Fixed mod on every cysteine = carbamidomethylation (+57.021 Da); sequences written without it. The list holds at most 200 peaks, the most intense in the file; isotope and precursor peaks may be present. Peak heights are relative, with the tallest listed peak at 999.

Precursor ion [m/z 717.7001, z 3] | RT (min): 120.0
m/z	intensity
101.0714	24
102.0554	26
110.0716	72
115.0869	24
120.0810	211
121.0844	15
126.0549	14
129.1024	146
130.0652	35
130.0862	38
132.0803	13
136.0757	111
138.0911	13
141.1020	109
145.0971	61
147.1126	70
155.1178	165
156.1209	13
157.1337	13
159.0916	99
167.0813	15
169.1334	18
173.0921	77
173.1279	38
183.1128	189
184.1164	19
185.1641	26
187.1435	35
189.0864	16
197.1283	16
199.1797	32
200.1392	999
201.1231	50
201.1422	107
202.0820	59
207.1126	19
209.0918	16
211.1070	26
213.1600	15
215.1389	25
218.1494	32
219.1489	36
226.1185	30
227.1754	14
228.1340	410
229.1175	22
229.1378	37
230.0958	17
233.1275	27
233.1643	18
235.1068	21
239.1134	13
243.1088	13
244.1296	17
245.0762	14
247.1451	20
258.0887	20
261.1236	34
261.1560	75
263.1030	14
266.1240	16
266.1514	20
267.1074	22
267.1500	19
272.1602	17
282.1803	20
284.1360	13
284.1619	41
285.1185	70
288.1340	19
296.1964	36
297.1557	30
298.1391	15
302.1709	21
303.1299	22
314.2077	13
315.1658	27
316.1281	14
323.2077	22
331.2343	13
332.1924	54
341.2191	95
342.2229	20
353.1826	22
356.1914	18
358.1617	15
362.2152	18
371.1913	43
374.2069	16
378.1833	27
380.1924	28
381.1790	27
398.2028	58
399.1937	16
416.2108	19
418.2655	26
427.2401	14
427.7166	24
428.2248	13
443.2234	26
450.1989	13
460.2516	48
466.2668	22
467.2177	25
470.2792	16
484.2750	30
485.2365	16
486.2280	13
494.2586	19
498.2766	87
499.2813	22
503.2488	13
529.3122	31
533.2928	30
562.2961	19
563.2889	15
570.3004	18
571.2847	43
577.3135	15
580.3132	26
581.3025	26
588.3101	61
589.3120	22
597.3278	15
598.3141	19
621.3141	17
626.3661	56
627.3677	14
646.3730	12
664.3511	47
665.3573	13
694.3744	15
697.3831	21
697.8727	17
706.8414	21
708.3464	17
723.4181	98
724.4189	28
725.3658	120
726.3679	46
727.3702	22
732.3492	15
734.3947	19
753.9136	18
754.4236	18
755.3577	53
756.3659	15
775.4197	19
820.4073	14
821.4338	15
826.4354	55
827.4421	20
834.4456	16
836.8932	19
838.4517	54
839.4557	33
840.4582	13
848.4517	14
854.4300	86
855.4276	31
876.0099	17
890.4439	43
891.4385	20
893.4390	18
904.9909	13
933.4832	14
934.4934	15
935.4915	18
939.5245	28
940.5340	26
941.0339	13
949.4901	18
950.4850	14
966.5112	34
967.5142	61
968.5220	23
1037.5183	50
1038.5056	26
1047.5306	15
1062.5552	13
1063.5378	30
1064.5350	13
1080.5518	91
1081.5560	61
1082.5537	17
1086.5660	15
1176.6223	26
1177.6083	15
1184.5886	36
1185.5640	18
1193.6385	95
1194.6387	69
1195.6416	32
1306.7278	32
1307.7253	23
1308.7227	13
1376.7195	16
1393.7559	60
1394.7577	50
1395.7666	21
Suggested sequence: ARQAAPCVLFFDELDSIAK, probability 0.99
Modifications: only the fixed ones | Calculated monoisotopic mass: 2150.0830 Da | Error: -2.1 ppm | Share of listed intensity explained: 32% | Cleavages seen: 14 of 18 | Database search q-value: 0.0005 | Organism: Homo sapiens | Precursor neutral mass: 2150.078 Da | Residues the ladder does not order: A1-A4, P6-C7
Explained peaks: 147.1126 y1 | 218.1494 y2 | 331.2343 y3 | 418.2655 y4 | 533.2928 y5 | 267.1500 y5^2+ | 646.3730 y6 | 775.4197 y7 | 890.4439 y8 | 1037.5183 y9 | 1184.5886 y10 | 427.2401 b4 | 498.2766 b5 | 755.3577 b7 | 378.1833 b7^2+ | 854.4300 b8 | 427.7166 b8^2+ | 967.5142 b9 | 129.1024 y1-H2O | 130.0862 y1-NH3 | 200.1392 y2-H2O | 201.1231 y2-NH3 | 314.2077 y3-NH3 | 470.2792 a5 | 727.3702 a7 | 826.4354 a8 | 939.5245 a9 | 101.0714 imm(Q) | 102.0554 imm(E) | 120.0810 imm(F) | 121.0844 imm(F) iso1 | 201.1422 y2-H2O iso1 | 499.2813 b5 iso1 | 756.3659 b7 iso1 | 827.4421 a8 iso1 | 855.4276 b8 iso1 | 940.5340 a9 iso1 | 968.5220 b9 iso1

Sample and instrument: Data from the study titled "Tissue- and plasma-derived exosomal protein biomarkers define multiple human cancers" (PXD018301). Organisms in this study: Homo sapiens and Mus musculus. Experimental condition: strain: Pan02 (pancreatic cancer cell line); material: exosomes from cell culture supernatant; extract: sequential ultracentrifugation, tryptic digest. The protease used was trypsin. Fragmentation = HCD.